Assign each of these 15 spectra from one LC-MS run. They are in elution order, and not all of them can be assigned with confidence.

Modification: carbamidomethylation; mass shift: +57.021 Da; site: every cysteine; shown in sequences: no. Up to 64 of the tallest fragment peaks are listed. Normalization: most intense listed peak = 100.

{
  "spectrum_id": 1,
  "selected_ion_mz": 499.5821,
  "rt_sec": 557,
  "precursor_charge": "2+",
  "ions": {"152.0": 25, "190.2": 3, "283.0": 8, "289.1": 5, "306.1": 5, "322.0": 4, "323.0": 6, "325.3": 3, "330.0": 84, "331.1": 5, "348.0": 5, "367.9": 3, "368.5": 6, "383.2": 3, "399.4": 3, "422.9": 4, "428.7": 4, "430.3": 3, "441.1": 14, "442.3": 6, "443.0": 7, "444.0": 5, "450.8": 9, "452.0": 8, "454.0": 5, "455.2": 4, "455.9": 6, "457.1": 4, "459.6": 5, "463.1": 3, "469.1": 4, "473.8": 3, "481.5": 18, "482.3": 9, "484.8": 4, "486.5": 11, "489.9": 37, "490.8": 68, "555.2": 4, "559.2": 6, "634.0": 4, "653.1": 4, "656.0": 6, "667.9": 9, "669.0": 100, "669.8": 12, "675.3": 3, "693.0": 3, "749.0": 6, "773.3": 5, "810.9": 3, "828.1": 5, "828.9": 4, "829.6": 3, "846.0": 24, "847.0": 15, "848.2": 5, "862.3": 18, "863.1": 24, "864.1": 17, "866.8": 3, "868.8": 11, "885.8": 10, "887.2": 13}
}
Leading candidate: no peptide assigned

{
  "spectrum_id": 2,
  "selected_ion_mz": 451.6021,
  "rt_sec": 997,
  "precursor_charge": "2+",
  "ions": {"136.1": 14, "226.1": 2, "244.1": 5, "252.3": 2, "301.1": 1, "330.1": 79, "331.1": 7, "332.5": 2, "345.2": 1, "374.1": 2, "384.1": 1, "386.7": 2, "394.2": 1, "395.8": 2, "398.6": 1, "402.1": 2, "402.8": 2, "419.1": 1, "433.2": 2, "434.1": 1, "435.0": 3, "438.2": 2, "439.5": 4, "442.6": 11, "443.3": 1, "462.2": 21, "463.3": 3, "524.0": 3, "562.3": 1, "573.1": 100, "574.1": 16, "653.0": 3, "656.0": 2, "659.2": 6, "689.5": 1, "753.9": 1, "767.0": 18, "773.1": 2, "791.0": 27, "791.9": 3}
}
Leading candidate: unidentified

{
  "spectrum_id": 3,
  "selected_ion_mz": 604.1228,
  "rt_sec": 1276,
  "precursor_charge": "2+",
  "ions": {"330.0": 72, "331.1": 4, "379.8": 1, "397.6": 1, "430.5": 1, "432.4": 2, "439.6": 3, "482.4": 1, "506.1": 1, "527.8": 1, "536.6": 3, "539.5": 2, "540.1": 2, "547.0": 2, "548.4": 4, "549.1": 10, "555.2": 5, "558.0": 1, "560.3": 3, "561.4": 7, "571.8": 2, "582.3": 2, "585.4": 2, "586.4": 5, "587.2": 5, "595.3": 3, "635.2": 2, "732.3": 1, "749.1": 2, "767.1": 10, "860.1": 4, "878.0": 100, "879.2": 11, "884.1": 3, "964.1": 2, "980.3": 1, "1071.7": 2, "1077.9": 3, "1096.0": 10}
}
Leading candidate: unassigned

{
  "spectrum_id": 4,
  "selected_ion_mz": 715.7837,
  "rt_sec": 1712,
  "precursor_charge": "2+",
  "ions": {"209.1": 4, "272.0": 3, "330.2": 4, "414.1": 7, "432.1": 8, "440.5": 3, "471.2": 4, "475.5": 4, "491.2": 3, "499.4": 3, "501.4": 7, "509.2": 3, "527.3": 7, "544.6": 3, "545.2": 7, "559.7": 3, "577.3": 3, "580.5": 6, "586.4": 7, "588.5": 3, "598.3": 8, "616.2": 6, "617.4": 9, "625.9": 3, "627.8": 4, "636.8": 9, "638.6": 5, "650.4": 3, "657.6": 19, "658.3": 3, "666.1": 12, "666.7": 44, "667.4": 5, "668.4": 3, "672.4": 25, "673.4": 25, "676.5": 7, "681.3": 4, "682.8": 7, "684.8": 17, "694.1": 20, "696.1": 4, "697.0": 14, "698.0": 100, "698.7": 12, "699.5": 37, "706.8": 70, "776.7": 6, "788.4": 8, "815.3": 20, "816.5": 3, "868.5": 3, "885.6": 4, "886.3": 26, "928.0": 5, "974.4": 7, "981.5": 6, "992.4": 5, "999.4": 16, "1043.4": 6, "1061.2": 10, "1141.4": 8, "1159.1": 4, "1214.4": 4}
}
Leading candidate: TGTGDIATCDS(ph)PR
ID confidence: good, 95%
Other possibilities: none close
Modified residues: phosphorylation on S11
Elemental formula: C52H88N17O26PS
Calculated monoisotopic mass: 1429.5545 Da
Matched intensity: 47%
Bonds covered: 7 of 12
Peak annotations: p-H2O++ = 706.8 | p-H3PO4++ = 666.7 | b8-H2O = 699.5 | y7 = 886.3 | y6 = 815.3 | y8 = 999.4 | y5-NH3 = 697.0 | b11-H3PO4 = 1061.2 | y11++ = 636.8 | b5 = 432.1 | b7-H2O = 598.3 | b11-H2O = 1141.4 | y7-H3PO4 = 788.4 | b5-H2O = 414.1 | y10++ = 586.4 | b10-H2O = 974.4 | b6-H2O = 527.3 | b6 = 545.2 | y8-H2O = 981.5 | b10 = 992.4 | y5-H2O = 696.1 | y2 = 272.0

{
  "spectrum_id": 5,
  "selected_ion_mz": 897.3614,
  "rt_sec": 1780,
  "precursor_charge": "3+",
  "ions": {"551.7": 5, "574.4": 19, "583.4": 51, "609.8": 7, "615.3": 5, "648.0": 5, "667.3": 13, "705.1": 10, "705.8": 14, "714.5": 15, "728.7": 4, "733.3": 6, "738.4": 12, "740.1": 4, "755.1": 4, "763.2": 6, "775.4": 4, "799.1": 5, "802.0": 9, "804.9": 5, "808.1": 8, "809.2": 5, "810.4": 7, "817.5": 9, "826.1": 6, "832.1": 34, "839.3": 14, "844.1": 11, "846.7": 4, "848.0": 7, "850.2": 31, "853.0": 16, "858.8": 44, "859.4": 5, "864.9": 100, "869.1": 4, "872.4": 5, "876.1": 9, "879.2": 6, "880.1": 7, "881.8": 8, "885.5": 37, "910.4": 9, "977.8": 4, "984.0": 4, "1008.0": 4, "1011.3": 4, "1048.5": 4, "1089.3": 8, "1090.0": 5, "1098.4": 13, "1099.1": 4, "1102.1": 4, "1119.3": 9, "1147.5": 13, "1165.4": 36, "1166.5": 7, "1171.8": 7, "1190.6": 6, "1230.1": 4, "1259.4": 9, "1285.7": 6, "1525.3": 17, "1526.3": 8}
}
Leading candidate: TS(ph)PEPQRENAS(ph)PAPGTTAEEAM(ox)SR
ID confidence: fair, 80%
Other possibilities: T(ph)SPEPQRENAS(ph)PAPGTTAEEAM(ox)SR (speculative, 10%)
The fragments leave the site open.
Peak annotations (best match): p-H3PO4+++ = 864.9 | y11++ = 583.4 | y17-H3PO4++ = 858.8 | y11 = 1165.4 | b13 = 1525.3 | b13-H3PO4++ = 714.5 | y20++ = 1098.4 | y13++ = 667.3 | y11-H2O = 1147.5 | y6 = 738.4 | b9 = 1119.3 | b7 = 876.1 | b11-H3PO4 = 1259.4 | y8 = 910.4 | y22+++ = 808.1 | b13 13C = 1526.3 | y11 13C = 1166.5 | y9 = 1011.3

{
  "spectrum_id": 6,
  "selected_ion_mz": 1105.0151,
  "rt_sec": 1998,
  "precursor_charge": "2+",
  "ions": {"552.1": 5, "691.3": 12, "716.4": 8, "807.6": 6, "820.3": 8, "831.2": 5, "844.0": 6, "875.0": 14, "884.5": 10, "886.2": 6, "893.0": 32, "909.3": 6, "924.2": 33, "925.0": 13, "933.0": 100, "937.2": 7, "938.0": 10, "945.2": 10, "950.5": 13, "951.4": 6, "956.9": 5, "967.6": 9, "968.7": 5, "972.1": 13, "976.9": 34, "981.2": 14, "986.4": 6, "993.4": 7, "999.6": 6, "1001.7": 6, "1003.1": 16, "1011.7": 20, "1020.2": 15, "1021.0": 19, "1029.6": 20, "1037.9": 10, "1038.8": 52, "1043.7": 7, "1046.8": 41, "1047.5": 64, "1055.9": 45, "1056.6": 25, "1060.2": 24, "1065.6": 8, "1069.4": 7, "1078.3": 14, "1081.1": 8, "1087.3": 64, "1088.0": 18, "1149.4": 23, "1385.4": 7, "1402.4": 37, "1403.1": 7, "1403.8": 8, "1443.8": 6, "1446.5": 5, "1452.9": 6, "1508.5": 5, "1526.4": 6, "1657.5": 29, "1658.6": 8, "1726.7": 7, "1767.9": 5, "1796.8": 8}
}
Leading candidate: none found

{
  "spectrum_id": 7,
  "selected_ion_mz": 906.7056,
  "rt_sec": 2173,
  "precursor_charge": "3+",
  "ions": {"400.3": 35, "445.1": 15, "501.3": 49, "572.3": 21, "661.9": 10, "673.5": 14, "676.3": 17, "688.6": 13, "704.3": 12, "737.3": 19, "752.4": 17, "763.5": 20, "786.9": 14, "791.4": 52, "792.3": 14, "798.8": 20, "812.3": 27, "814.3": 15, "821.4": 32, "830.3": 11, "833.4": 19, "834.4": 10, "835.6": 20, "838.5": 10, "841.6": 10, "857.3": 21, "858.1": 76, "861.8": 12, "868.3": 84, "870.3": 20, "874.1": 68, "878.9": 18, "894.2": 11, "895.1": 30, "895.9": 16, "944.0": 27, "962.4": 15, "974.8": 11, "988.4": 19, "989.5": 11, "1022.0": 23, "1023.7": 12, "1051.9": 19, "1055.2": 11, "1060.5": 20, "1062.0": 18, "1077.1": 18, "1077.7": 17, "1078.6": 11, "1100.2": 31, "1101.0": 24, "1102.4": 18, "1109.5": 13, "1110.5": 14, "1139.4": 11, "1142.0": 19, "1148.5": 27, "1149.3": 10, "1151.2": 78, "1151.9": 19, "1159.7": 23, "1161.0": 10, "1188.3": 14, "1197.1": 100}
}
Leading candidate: SGT(ph)PPRPGS(ph)VTNMQADECTATPQR
ID confidence: tentative, 55%
Other possibilities: SGT(ph)PPRPGSVT(ph)NMQADECTATPQR (speculative, 20%); S(ph)GTPPRPGS(ph)VTNMQADECTATPQR (speculative, 10%)
The fragments leave the site open.
Peak annotations (best match): y21++ = 1197.1 | p-H3PO4+++ = 874.1 | y4 = 501.3 | y3 = 400.3 | b15++ = 821.4 | y19++ = 1100.2 | y10 = 1148.5 | y18++ = 1022.0 | b22-H3PO4++ or b21++ = 1159.7 | y5 = 572.3 | b20-H3PO4++ or y9-NH3 = 1060.5 | y7 = 833.4 | b16++ = 878.9 | b6 = 676.3 | y8 = 962.4 | b20++ = 1109.5 | b18++ = 1023.7 | y12++ = 704.3 | y15++ = 861.8 | b8 = 830.3 | y10 13C = 1149.3 | y7 13C = 834.4

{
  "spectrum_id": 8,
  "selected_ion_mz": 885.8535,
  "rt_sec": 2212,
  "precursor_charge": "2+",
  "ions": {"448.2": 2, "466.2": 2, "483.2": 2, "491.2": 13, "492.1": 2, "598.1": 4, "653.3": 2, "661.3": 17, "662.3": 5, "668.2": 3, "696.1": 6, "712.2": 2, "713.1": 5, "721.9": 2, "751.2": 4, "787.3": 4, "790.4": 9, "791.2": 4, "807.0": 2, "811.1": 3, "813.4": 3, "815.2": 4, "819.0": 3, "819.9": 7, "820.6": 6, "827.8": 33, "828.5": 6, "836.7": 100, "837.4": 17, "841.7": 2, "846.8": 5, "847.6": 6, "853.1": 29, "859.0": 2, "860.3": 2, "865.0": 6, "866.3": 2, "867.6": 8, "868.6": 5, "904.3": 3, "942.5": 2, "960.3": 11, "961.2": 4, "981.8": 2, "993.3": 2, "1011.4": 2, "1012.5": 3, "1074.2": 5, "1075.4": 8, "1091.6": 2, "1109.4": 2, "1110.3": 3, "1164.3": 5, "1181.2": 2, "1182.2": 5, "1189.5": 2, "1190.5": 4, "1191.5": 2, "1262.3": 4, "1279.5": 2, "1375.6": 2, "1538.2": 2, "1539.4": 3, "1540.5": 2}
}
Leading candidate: unidentified

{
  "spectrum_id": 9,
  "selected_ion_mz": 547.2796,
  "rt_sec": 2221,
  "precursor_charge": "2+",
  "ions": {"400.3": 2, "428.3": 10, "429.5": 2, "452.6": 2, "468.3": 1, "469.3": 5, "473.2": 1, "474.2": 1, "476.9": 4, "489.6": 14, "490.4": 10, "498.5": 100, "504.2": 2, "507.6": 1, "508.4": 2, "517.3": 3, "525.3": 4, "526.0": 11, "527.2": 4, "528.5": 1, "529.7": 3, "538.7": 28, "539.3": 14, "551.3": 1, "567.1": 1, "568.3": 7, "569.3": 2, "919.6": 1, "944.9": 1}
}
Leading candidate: none found

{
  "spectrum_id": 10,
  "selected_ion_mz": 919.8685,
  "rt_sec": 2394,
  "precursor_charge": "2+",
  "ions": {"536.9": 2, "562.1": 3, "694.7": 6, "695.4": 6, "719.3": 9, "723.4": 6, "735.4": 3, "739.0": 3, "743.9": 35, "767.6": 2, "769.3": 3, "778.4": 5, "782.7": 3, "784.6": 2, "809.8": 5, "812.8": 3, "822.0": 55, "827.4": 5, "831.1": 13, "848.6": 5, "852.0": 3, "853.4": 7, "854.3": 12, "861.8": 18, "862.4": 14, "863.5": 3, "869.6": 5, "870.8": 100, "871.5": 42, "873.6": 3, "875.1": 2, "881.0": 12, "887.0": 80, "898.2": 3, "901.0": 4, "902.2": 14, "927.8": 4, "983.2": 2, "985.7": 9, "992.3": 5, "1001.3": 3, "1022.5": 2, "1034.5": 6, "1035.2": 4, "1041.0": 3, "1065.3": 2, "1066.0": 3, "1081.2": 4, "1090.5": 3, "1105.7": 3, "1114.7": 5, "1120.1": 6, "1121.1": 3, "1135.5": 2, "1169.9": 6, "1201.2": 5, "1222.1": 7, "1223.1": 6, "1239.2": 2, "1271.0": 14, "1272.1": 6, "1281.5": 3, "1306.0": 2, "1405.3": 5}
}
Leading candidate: GQS(ph)PRISET(ph)SAMCVR
ID confidence: tentative, 50%
Other possibilities: GQS(ph)PRIS(ph)ETSAMCVR (speculative, 25%); GQS(ph)PRISETS(ph)AMCVR (speculative, 25%)
The fragments leave the site open.
Peak annotations (best match): p-H3PO4++ = 870.8 | y12++ = 743.9 | b6 = 719.3 | y6 = 723.4 | y9-H3PO4 = 1022.5 | y10-H3PO4 = 1135.5

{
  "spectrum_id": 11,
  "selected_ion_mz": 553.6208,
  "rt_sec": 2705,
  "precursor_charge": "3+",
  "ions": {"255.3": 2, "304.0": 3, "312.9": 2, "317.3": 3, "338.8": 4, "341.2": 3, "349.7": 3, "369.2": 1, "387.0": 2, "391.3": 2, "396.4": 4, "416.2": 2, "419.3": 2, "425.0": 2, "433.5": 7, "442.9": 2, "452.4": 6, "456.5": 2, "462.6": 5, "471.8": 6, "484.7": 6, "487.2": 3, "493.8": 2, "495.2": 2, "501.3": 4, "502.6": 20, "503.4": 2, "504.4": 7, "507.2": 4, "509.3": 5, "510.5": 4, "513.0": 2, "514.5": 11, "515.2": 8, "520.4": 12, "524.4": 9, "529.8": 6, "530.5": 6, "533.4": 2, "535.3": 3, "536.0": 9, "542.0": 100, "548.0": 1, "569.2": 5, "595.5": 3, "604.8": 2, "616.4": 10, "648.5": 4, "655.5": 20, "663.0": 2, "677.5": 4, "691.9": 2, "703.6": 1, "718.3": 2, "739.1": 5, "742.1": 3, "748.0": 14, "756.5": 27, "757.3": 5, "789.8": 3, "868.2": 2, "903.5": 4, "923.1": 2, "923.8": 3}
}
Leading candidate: TQT(ph)PPLGQTPQLGLK
ID confidence: tentative, 55%
Other possibilities: T(ph)QTPPLGQTPQLGLK (speculative, 15%)
The fragments leave the site open.
Peak annotations (best match): b10-H2O++ = 542.0 | y7 = 756.5 | y6 = 655.5 | b10-H3PO4++ or b9++ = 502.6 | b14-H2O++ = 748.0 | b5-H3PO4 = 507.2 | b8 = 903.5 | b7-H3PO4 = 677.5 | y3 = 317.3 | y8++ = 442.9 | b6 = 718.3

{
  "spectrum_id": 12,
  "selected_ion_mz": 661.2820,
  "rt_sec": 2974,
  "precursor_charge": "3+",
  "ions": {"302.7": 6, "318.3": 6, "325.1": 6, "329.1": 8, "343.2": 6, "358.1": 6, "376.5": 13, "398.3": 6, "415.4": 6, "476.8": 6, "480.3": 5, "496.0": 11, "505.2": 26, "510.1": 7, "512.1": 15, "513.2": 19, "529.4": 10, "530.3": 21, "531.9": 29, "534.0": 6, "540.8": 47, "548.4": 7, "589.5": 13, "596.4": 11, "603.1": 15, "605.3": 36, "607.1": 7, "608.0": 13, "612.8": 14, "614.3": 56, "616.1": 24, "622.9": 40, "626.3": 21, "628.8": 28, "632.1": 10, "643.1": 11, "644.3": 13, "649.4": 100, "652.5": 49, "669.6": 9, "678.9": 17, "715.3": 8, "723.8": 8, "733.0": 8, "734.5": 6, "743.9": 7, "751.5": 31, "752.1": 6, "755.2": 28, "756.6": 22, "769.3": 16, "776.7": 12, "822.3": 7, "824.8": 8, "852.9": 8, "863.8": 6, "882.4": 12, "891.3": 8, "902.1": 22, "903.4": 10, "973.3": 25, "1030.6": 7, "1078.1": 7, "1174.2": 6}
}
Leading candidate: ISDYFEFAGGSGPGTS(ph)PGR
ID confidence: firm, 98%
Other possibilities: none close
Modified residues: phosphorylation on S16
Elemental formula: C84H121N22O32P
Calculated monoisotopic mass: 1980.8255 Da
Matched intensity: 39%
Bonds covered: 11 of 18
Peak annotations: y13++ = 614.3 | y12++ = 540.8 | y13-H2O++ = 605.3 | p-H3PO4+++ = 628.8 | b6 = 755.2 | y11++ = 505.2 | b8 = 973.3 | b12++ = 616.1 | b7 = 902.1 | b5 = 626.3 | y14++ = 678.9 | y17-H2O++ = 882.4 | y4 = 496.0 | y17++ = 891.3 | y16-H2O++ = 824.8 | y3 = 329.1 | b12-H2O++ = 607.1 | y15++ = 752.1 | y4-H3PO4 = 398.3 | b11 = 1174.2 | y10++ = 476.8

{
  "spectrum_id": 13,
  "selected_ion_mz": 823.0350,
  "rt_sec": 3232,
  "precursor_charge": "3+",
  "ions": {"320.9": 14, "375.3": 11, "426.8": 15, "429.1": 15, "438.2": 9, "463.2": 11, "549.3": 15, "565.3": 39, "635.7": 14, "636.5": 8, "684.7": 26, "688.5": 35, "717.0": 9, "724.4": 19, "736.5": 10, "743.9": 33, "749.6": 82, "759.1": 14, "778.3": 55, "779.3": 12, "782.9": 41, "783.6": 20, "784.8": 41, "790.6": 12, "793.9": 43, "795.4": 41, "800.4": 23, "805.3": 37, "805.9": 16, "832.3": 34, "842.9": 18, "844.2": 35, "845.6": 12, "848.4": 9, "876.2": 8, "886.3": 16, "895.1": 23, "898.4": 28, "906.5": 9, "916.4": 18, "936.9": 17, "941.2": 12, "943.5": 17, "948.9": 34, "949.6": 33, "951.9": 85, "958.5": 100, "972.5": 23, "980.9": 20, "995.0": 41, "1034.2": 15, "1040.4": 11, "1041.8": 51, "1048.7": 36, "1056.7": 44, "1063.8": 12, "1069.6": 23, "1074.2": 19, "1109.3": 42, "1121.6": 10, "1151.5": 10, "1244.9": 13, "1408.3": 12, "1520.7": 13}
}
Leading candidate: SSS(ph)PIPLT(ph)PSKDGSAVFAGFEGR
ID confidence: speculative, 25%
Other possibilities: SSS(ph)PIPLTPSKDGS(ph)AVFAGFEGR (speculative, 15%); SSS(ph)PIPLTPS(ph)KDGSAVFAGFEGR (speculative, 10%); S(ph)SSPIPLT(ph)PSKDGSAVFAGFEGR (speculative, 5%)
The fragments leave the site open.
Peak annotations (best match): y18++ = 958.5 | b18++ = 951.9 | y5 = 565.3 | b21-H3PO4++ = 1069.6 | y7 = 783.6 | b19++ = 980.9 | b17++ = 916.4 | b16++ = 842.9 | y11++ = 549.3 | p-H3PO4+++ = 790.6 | y20++ = 1063.8 | b9 or y10 = 1040.4

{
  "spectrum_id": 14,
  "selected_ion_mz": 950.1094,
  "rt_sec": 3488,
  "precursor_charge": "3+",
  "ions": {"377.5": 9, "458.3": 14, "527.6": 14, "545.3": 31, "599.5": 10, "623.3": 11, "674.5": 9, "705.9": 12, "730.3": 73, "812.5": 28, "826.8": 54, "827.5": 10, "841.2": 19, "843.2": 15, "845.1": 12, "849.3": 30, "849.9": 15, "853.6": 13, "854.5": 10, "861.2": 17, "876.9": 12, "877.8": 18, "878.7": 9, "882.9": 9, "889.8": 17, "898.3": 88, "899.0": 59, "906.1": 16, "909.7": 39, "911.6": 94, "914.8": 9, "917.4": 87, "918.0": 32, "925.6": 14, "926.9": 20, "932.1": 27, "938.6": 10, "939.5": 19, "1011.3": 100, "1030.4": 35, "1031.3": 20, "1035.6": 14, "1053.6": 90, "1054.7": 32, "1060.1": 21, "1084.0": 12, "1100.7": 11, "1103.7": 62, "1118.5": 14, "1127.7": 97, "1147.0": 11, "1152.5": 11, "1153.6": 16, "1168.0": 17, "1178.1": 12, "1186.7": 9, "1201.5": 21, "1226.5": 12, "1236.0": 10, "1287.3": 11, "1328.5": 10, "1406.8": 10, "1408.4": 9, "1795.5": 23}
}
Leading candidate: LHYT(ph)PPLQS(ph)PITDGDPLLGQSPWR
ID confidence: tentative, 60%
Other possibilities: LHY(ph)TPPLQS(ph)PITDGDPLLGQSPWR (speculative, 25%)
The fragments leave the site open.
Peak annotations (best match): b18-H3PO4++ = 1011.3 | y20++ = 1127.7 | y9 = 1053.6 | b15++ = 898.3 | p-H3PO4+++ = 917.4 | y6 = 730.3 | b20-H3PO4++ = 1103.7 | y15++ = 826.8 | y16++ = 909.7 | b8 or y18++ = 1030.4 | y9 13C = 1054.7 | y4 = 545.3 | b15-H3PO4++ = 849.3 | b13++ = 812.5 | b18++ = 1060.1 | y8-NH3 = 939.5 | b14++ = 841.2 | y7 = 843.2 | y3 = 458.3 | y20-H2O++ = 1118.5 | b12-H3PO4++ = 705.9 | b20++ = 1152.5 | b21-H3PO4++ = 1147.0 | b9++ = 599.5 | b23-H2O++ = 1328.5

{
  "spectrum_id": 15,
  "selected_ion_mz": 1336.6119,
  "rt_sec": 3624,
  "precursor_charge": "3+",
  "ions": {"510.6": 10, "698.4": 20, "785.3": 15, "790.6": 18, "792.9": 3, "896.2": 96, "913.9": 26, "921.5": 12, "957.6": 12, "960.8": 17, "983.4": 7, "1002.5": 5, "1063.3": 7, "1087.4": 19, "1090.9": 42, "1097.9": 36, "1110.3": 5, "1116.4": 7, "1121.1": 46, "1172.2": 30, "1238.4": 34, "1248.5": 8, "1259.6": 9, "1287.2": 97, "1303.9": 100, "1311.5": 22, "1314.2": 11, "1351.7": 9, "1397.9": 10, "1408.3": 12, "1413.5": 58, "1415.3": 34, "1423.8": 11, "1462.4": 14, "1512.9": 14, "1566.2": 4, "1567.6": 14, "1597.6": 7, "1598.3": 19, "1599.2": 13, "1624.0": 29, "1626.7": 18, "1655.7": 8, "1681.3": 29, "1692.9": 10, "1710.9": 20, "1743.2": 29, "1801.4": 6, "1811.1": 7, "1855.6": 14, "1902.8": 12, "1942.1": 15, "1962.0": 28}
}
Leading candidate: no reliable match

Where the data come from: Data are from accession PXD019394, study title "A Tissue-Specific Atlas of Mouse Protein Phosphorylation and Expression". The sample analysed here came from Mus musculus. The sample: run type: fraction series; material: testis; extract: phosphopeptides, SCX-IMAC enrichment; fraction: 4. Digestion enzyme: trypsin. Spectra from LTQ Orbitrap, fragmentation method CID. Fragment m/z values are accurate only to about 0.5.